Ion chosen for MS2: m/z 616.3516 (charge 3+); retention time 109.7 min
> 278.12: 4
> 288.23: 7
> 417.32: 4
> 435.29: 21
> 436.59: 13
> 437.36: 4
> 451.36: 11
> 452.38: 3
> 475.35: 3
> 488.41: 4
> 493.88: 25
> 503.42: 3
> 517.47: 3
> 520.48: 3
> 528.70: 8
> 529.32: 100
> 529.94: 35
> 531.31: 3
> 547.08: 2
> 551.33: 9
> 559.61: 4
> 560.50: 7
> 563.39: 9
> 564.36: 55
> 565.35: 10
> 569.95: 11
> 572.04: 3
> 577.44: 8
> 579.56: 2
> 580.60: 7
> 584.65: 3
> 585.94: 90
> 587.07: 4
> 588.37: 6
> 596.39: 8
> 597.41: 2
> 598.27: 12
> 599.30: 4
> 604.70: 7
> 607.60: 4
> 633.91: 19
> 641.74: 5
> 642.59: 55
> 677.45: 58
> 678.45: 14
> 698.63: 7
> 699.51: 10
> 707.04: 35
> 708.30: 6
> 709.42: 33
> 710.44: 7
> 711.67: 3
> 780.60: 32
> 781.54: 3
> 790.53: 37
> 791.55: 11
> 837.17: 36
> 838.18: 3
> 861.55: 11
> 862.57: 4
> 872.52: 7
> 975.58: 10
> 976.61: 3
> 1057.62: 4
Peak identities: 529.32: b_7^2+; 585.94: b_8^2+; 677.45: y_5; 564.36: y_4; 642.59: b_9^2+; 790.53: y_6; 837.17: b_12^2+; 707.04: b_10^2+; 709.42: b_4; 780.60: b_11^2+; 493.88: b_6^2+; 435.29: y_3; 678.45: y_5 iso1; 569.95: y_9^2+; 791.55: y_6 iso1; 861.55: y_7; 565.35: y_4 iso1; 975.58: y_8; 596.39: b_3; 710.44: b_4 iso1; 872.52: b_5; 288.23: y_2; 1057.62: b_7; 488.41: y_8^2+; 417.32: y_3-H2O; 862.57: y_7 iso1; 976.61: y_8 iso1; 597.41: b_3 iso1
Sequences that fit: {"[TMTpro]-GAYIYNALIEFIR": 0.99}
PTMs: a TMTpro tag on the N-terminus | Elemental formula: C82[13C]7H136N18[15N]2O22 | Calculated mass: 1846.0314 Da | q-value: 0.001 | From protein: Threonine--tRNA ligase 1, cytoplasmic (TARS1, P26639) | Residues whose order the peaks leave open: G1-Y3

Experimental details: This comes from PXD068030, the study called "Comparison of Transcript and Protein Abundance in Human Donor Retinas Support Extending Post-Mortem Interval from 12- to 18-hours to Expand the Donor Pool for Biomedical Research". Sample species: Homo sapiens. Recorded for this sample: material: retina (macular punch inferior to fovea); mixed in multiplex: post-mortem interval 12 h and 18 h, 7 donors; fraction: high pH fraction 40% acetonitrile. The enzyme used for digestion was trypsin. MS/MS on Orbitrap Eclipse, fragmentation by CID. Expect fragment mass errors of up to 0.5 m/z.